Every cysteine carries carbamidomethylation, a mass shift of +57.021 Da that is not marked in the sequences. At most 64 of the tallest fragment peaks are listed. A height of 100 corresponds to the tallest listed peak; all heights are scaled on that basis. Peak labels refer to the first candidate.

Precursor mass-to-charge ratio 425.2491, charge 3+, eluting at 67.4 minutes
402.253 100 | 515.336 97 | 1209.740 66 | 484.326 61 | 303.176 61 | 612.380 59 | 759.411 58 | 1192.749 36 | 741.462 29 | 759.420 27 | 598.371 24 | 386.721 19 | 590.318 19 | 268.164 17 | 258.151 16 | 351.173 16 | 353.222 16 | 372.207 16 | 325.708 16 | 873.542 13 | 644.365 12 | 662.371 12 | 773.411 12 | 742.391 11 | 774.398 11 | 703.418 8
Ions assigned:
y2 +QR	303.176
y3 +V	402.253
y4 +L	515.336
y5 +M(ox)	662.371
b2 +KE	258.151
b4 +LI	484.326
b5 +Q	612.380
b6 +M(ox)	759.411
y5-64	598.371
y6-17	773.411
b3-18	353.222
b6-17	742.391
Putative peptide: KELIQM(ox)LVQR, probability 90%
Elemental formula: C55H100N16O16S; Calculated monoisotopic mass: 1272.7224 Da; Mass error: +2.4 ppm; Backbone bonds with an ion: 6 of 9; Precursor neutral mass: 1272.725 Da; Residues whose order the peaks leave open: K1-E2, Q9-R10

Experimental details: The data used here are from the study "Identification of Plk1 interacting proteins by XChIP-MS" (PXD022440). The sample is from Xenopus laevis. The study asks which chromatin-bound and nuclear proteins interact with Polo-like kinase 1 during unperturbed DNA replication in Xenopus egg extracts. Sperm nuclei replicated in extract for 15 or 60 minutes were cross-linked, their chromatin was sheared, and it was immunoprecipitated with anti-Plk1 or pre-immune control serum before shotgun proteomics. Sample details: material: chromatin immunoprecipitate from sperm nuclei replicated in egg extract; extract: formaldehyde cross-linked chromatin immunoprecipitation, in-gel tryptic digest. Cleavage enzyme: trypsin. Data acquired on TripleTOF 4600.